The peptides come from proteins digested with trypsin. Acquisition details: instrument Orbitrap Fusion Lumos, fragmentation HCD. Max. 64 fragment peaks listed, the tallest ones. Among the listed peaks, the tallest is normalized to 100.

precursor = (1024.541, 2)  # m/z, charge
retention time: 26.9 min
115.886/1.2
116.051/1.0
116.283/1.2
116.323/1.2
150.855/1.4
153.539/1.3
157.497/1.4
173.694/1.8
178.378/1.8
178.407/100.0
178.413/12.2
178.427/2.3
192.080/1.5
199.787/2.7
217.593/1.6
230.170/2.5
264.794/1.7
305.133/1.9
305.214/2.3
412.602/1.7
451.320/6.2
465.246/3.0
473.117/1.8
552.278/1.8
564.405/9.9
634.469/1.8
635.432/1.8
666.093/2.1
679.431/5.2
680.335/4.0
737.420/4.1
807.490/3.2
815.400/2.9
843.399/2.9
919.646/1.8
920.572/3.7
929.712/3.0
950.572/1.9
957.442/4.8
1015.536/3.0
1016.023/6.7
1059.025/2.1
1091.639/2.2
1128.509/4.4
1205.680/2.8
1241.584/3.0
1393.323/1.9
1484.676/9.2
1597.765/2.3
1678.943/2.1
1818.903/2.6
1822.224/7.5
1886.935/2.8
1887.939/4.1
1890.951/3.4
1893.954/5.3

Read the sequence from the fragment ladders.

At charge 2+, a precursor m/z of 1024.541 gives a neutral mass of 2047.067 Da.

The y series is read from the C-terminus and starts from water plus a proton (19.018):
y1 451.320: +432.302 = K(+304.21)
y2 564.405: +113.085 = L/I
y3 679.431: +115.026 = D
y4 807.490: +128.059 = Q
y5 920.572: +113.082 = L/I
y7 1091.639: +171.067 = possibly G + N (order not shown)
y8 1205.680: +114.041 = N
From the end of the y ladder to the whole peptide (MH+): 842.39 = a gap (residues unknown)

Reading the b ions from the N-terminus, with a proton (1.007) as the start:
b1 465.246: +464.239 = C(+57.02) with the terminal +304.21
b2 552.278: +87.032 = S
b3 680.335: +128.057 = Q
b4 843.399: +163.064 = Y
b5 957.442: +114.043 = N
b7 1128.509: +171.067 = possibly G + N (order not shown)
b8 1241.584: +113.075 = L/I
b10 1484.676: +243.092 = possibly D + Q, or E + N, or G + W (order not shown)
b11 1597.765: +113.089 = L/I
How far from the last b ion to MH+ minus water? 432.30 = K(+304.21)

Reading, N- to C-terminus: (tmtpro)-C(cam)SQYN<gap 171.067>LQDLK(tmtpro) (unresolved stretches are given as masses). L = Leu or Ile.

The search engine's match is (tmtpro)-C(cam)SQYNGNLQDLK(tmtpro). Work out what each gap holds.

- GN: calculated 171.064, observed 171.067
The whole peptide comes to 2047.065 Da, against 2047.067 measured.

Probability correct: 99%
Interpreted peaks:
m/z 305.214: intact tag
m/z 451.320: y1
m/z 465.246: b1
m/z 552.278: b2
m/z 564.405: y2
m/z 679.431: y3
m/z 680.335: b3
m/z 807.490: y4
m/z 815.400: a4
m/z 843.399: b4
m/z 920.572: y5
m/z 957.442: b5
m/z 1015.536: precursor-H2O++
m/z 1016.023: precursor-NH3++
m/z 1091.639: y7
m/z 1128.509: b7
m/z 1205.680: y8
m/z 1241.584: b8
m/z 1484.676: b10
m/z 1597.765: b11